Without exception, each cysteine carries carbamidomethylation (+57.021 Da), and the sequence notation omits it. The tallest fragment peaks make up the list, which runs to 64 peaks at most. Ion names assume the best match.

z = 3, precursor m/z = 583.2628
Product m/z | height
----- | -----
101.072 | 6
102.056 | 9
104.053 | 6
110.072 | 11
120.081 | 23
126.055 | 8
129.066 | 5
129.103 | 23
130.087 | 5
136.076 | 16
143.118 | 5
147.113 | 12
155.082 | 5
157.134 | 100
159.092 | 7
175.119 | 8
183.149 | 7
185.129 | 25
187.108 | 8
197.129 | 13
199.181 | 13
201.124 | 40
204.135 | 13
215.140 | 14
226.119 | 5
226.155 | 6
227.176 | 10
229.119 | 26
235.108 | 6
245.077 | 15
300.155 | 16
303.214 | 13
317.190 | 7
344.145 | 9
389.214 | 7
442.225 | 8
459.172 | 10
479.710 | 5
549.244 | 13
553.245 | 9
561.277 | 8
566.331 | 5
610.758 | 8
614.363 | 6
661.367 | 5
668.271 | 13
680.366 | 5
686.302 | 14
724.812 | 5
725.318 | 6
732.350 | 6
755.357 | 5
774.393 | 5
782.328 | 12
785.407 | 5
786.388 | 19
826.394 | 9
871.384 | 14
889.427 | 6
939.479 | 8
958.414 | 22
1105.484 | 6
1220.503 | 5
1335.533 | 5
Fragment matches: 147.113 y1 +K | 204.135 y2 +G | 389.214 y4 +GQ | 549.244 y5 +C | 686.302 y6 +H | 871.384 y8 +GQ | 958.414 y9 +S | 479.710 y9(2+) | 1105.484 y10 +F | 553.245 y10(2+) | 1220.503 y11 +D | 610.758 y11(2+) | 1335.533 y12 +D | 668.271 y12(2+) | 724.812 y13(2+) +L | 782.328 y14(2+) +D | 185.129 b2 +AI | 300.155 b3 +D | 129.103 y1-H2O | 130.087 y1-NH3 | 187.108 y2-NH3 | 157.134 a2 | 201.124 internal-ID-CO | 229.119 internal-ID | 235.108 internal-FS | 344.145 internal-DLD | 459.172 internal-DLDD | 101.072 imm. Q | 110.072 imm. H | 120.081 imm. F | 725.318 y13(2+) iso1
Peptide: AIDLDDFSGQHCGQGK
Est. probability: 0.99
Modified residues: only the fixed ones
Chemical formula: C72H110N22O27S
Monoisotopic mass: 1746.7631 Da
Precursor error: +2.0 ppm
Intensity explained: 64%
Precursor neutral mass: 1746.767 Da

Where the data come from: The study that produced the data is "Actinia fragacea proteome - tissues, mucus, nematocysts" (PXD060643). The sample comes from Actinia fragacea. enzyme=trypsin. Measured on Q Exactive HF (HCD).